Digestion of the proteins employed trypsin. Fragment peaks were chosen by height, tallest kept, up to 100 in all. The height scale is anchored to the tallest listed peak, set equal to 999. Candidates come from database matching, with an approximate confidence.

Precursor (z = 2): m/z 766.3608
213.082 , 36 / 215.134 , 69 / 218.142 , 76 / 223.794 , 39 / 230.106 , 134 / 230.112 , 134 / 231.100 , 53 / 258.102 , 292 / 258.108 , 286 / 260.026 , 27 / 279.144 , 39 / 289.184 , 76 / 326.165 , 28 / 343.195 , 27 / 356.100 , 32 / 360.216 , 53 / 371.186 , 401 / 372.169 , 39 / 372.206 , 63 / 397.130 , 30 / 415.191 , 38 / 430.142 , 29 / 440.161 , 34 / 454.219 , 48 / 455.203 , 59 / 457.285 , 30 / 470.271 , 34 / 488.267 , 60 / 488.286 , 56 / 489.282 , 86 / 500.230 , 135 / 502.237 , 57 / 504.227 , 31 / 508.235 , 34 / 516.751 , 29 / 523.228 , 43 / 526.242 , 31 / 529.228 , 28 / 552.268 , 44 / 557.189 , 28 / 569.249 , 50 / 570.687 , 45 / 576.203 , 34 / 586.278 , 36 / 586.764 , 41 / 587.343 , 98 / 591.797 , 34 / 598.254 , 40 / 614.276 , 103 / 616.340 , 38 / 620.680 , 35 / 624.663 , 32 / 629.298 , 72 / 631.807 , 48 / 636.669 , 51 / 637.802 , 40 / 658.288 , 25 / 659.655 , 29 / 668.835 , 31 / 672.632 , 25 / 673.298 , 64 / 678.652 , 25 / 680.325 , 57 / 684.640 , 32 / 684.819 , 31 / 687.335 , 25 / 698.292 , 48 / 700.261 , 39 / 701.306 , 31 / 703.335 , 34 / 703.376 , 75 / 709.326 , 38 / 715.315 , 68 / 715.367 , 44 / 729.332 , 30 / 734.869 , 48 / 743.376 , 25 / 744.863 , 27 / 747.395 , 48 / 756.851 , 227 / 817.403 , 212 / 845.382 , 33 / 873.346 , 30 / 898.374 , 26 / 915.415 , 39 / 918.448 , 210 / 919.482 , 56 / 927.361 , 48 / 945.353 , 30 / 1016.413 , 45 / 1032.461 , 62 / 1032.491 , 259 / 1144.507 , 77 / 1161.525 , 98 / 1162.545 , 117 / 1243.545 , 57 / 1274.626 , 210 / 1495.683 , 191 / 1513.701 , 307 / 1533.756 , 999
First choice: [Carbamidomethyl]-AELENTDDVQAAAK
How sure: fair, 75%
Peak annotations: 230.112 -> a2, 258.108 -> b2, 289.184 -> y3, 343.195 -> a3, 371.186 -> b3, 488.286 -> y5, 500.230 -> b4, 508.235 -> y10-NH3^2, 516.751 -> y10^2, 586.278 -> a5, 587.343 -> y6, 614.276 -> b5, 629.298 -> y12-NH3^2, 698.292 -> b6-NH3, 715.315 -> b6, 817.403 -> y8, 918.448 -> y9, 927.361 -> b8-H2O, 1032.491 -> y10, 1144.507 -> y11-NH3, 1161.525 -> y11, 1243.545 -> b11, 1274.626 -> y12